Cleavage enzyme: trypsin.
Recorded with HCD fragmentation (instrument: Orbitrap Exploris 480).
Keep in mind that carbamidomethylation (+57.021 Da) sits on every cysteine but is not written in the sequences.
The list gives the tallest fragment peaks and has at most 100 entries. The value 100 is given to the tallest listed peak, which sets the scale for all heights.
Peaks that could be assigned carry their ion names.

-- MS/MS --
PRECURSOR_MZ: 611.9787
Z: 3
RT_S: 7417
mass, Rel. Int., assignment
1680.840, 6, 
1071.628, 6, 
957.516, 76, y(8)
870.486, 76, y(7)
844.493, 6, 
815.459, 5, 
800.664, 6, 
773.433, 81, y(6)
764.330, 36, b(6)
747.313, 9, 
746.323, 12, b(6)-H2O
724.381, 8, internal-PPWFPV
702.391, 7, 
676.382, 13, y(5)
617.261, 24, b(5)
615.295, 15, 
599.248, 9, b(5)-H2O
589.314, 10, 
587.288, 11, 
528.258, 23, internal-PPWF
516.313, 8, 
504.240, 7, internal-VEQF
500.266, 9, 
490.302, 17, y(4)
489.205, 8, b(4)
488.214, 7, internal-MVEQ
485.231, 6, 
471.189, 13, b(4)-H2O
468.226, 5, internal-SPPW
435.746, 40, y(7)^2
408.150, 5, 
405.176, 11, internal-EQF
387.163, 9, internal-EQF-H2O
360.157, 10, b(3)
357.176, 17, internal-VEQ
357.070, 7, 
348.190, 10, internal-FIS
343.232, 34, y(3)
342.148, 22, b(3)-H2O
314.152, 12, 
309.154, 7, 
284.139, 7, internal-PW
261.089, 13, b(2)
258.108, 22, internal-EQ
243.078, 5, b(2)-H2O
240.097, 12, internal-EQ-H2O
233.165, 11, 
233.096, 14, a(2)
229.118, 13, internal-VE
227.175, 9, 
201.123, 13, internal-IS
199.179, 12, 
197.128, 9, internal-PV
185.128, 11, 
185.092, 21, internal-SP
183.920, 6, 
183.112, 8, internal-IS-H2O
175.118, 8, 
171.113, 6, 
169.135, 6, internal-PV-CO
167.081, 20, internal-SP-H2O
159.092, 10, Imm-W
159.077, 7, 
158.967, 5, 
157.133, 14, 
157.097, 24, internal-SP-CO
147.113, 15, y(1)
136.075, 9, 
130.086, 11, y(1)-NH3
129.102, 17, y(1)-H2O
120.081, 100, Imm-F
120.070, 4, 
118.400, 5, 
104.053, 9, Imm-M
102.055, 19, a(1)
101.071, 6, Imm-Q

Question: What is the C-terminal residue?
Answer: Lysine [K].

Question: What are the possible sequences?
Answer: EMVEQFISPPWFPVK, probability 99%

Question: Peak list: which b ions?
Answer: b2, b3, b4, b5 and b6.